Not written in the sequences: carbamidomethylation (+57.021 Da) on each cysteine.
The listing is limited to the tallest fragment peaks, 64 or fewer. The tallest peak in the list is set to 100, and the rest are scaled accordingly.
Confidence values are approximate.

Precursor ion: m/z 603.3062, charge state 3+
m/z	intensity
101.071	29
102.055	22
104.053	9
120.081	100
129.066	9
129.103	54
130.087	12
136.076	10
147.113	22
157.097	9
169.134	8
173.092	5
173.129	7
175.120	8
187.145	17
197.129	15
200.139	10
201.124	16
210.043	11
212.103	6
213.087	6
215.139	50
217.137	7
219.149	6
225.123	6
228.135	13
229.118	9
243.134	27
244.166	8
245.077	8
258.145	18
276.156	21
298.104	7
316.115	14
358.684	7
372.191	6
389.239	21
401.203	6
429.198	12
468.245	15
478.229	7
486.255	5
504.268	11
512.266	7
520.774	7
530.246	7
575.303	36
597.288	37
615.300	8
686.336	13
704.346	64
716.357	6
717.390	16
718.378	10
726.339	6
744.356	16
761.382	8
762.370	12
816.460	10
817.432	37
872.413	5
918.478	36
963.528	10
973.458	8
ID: ELKDEFQTLEADIEK (confidence 99%)
Molecular formula: C79H126N18O30
Calculated mass: 1806.8887 Da
Mass error: +4.4 ppm
Matched intensity: 70%
Precursor neutral mass: 1806.897 Da
Explained peaks: 147.113 (y1) | 276.156 (y2) | 389.239 (y3) | 504.268 (y4) | 575.303 (y5) | 704.346 (y6) | 817.432 (y7) | 918.478 (y8) | 243.134 (b2) | 486.255 (b4) | 615.300 (b5) | 762.370 (b6) | 129.103 (y1-H2O) | 130.087 (y1-NH3) | 258.145 (y2-H2O) | 686.336 (y6-H2O) | 225.123 (b2-H2O) | 468.245 (b4-H2O) | 744.356 (b6-H2O) | 872.413 (b7-H2O) | 973.458 (b8-H2O) | 102.055 (a1) | 215.139 (a2) | 201.124 (DI-CO internal) | 229.118 (DI internal) | 245.077 (DE internal) | 298.104 (EAD-H2O internal) | 316.115 (EAD internal) | 429.198 (LEAD internal) | 101.071 (imm. Q) | 120.081 (imm. F)

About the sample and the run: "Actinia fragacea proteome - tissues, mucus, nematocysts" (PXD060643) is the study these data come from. This one is from Actinia fragacea. Experimental condition: extract: SDT buffer protein extract, trypsin digest. The digestion used trypsin. For these measurements the instrument was Q Exactive HF and fragmentation was done by HCD.